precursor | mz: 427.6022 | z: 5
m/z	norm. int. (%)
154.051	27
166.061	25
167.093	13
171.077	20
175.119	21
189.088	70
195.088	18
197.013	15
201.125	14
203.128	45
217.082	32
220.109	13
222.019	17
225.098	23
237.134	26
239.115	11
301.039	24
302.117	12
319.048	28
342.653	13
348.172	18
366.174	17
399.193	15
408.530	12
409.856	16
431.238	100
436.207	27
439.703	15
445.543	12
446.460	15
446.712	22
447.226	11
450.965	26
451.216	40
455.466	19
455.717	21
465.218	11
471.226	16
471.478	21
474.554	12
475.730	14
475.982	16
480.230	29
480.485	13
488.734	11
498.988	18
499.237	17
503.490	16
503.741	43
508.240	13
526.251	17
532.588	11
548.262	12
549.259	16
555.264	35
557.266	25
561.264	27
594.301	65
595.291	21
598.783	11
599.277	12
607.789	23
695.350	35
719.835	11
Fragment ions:
| m/z | ion |
|---|---|
| 175.12 | y1 |
| 189.09 | a2 |
| 217.08 | b2 |
| 431.24 | y4 |
| 451.22 | y12+++ |
| 480.23 | y13+++ |
| 488.73 | y9++ |
| 548.26 | y10-H2O++ |
| 557.27 | y10++ |
| 561.26 | y16+++ |
| 594.30 | y5 |
| 598.78 | y11-H2O++ |
| 599.28 | y11-NH3++ |
| 607.79 | y11++ |
| 695.35 | y6 |
| 719.84 | y13++ |
Sequence: SEVHSGVSHTHSGHTYGQAR
Confidence in the match: 99%
Chemical formula: C88H132N32O31
Theoretical neutral mass: 2132.9736 Da
Precursor mass error: +0.5 ppm
Intensity explained: 37%
Cleavages seen: 11 of 19
Neutral mass: 2132.975 Da
Cleavage: one end was not made by the enzyme

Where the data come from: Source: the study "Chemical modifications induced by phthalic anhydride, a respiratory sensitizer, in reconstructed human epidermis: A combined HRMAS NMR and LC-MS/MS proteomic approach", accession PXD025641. This one is from Homo sapiens. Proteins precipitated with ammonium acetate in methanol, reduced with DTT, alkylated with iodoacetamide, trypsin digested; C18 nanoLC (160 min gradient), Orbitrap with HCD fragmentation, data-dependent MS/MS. The sample: material: reconstructed human epidermis. The peptides come from proteins digested with trypsin. Recorded on Q Exactive HF.